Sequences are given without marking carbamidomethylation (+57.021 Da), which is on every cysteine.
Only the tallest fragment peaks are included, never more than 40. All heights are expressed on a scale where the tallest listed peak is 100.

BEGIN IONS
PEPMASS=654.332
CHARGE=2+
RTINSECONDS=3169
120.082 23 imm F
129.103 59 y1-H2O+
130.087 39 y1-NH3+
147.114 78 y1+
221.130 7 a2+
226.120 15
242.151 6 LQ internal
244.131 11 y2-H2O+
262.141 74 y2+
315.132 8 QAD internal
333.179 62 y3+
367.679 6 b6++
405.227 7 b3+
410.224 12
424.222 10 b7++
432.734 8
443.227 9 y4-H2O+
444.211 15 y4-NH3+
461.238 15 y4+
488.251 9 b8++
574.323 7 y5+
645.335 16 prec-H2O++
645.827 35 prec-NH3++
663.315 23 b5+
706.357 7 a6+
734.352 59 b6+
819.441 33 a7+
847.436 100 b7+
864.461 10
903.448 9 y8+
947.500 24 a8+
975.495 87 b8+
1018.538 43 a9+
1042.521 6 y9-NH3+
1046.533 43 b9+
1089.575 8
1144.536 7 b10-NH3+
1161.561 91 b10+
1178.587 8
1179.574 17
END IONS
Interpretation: FTREEALQADK (confident, 99%)
Modifications: none; Calculated monoisotopic mass: 1306.6517 Da; Explained intensity: 93%; Bonds covered: 7 of 10

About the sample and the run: The protease here was trypsin. How were the spectra acquired? On Orbitrap Exploris 480, using HCD.